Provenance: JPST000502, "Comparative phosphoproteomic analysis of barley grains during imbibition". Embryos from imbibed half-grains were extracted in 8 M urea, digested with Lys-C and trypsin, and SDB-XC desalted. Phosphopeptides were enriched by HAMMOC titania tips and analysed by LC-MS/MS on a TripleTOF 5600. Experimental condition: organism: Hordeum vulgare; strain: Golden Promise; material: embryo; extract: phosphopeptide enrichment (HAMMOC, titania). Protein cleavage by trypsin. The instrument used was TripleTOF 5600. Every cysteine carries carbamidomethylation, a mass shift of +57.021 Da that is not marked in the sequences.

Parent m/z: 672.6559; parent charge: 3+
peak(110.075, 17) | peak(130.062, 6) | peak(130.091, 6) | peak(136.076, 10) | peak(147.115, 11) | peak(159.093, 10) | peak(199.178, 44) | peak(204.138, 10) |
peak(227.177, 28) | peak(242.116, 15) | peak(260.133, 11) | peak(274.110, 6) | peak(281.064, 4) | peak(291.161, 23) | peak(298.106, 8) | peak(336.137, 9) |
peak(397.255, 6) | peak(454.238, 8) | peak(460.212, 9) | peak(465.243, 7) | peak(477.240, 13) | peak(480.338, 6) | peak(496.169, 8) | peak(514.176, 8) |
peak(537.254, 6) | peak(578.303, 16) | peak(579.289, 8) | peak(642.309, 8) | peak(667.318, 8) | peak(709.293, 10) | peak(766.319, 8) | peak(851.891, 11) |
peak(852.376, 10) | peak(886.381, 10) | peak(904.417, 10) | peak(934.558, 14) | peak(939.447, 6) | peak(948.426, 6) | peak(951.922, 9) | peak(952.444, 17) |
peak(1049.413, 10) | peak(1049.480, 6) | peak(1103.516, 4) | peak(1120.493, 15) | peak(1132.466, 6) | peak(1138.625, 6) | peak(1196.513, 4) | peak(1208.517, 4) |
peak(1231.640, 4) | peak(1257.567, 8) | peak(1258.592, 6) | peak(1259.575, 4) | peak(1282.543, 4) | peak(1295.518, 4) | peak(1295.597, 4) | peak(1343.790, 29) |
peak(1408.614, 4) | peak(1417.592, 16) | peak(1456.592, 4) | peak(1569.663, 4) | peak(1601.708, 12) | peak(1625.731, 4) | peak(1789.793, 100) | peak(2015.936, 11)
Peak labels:
imm(Y): 136.076
y1: 147.115
imm(W): 159.093
a2: 199.178
y2: 204.138
b2: 227.177
y3: 291.161
y4-NH3: 460.212
y4: 477.240
int CHTD: 514.176
y5: 578.303
y11^2+: 709.293
y14^2+: 851.891
y15-H2O^2+: 886.381
y7: 904.417
y16^2+: 951.922
y9: 1120.493
y10: 1257.567
y11: 1417.592
y13: 1601.708
y15: 1789.793
Rank 1: ILSTALCHTDYYTWSGK
Estimated probability: 99%
Modified residues: only the fixed ones | Formula: C91H134N22O28S | Precursor mass error: +0.0 ppm | Precursor neutral mass: 2014.946 Da